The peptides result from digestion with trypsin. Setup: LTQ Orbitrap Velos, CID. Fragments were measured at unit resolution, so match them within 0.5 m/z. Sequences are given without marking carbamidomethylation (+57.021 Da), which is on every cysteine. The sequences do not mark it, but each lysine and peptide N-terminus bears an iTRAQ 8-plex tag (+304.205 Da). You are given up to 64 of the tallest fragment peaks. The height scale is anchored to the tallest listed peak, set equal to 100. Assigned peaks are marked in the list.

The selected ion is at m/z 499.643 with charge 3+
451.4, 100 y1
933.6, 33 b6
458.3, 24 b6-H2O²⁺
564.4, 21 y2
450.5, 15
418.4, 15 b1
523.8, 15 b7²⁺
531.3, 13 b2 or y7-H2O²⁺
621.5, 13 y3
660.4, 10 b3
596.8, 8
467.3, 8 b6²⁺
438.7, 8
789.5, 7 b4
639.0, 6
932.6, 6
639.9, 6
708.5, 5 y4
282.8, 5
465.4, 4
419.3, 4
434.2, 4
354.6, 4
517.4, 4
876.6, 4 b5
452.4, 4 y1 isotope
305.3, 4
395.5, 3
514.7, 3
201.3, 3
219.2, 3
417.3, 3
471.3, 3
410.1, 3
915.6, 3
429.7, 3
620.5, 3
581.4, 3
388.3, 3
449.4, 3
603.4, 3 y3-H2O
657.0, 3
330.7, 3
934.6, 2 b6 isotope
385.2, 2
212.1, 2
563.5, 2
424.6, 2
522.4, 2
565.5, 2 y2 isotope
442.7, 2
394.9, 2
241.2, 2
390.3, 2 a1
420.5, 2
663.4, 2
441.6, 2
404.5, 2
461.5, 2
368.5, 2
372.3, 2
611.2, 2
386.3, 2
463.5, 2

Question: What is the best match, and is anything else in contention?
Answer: ILEESGLK
Conf.: confident, 99%
Competing matches: -

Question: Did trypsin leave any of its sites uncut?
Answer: Count: 0.